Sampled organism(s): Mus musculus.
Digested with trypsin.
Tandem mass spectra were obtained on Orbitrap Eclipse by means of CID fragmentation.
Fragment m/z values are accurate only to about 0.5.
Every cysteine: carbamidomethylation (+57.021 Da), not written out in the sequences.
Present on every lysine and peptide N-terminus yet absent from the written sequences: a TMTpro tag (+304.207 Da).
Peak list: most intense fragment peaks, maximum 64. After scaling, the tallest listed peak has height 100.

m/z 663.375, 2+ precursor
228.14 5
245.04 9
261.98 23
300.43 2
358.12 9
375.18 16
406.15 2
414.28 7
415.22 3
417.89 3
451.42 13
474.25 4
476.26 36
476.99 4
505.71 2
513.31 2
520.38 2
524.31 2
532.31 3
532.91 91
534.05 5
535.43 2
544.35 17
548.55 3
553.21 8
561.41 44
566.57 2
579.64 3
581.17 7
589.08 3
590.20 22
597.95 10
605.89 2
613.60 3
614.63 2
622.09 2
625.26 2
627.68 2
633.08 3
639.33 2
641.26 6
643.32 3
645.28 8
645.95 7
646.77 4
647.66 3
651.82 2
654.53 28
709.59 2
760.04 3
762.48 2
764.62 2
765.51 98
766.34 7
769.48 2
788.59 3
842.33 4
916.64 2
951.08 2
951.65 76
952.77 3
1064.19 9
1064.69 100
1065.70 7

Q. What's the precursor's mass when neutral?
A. 1324.735 Da, the result of (m/z minus 1.00728) times 2.

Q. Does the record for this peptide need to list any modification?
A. No, none to report.

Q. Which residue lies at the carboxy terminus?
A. E, glutamate.

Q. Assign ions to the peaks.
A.
y2 +NE 261.98
y3 +I 375.18
y4 +W 561.41
b1 +T 406.15
b2 +F 553.21
b4 +LV 765.51
b5 +W 951.65
b6 +I 1064.69
y2-NH3 245.04
y3-NH3 358.12
y4-NH3 544.35
y5-NH3 643.32
prec-H2O 2+ 654.53
b4 isotope 766.34
b5 isotope 952.77
b6 isotope 1065.70

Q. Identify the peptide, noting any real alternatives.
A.
1. TFLVWINE (confidence 0.99)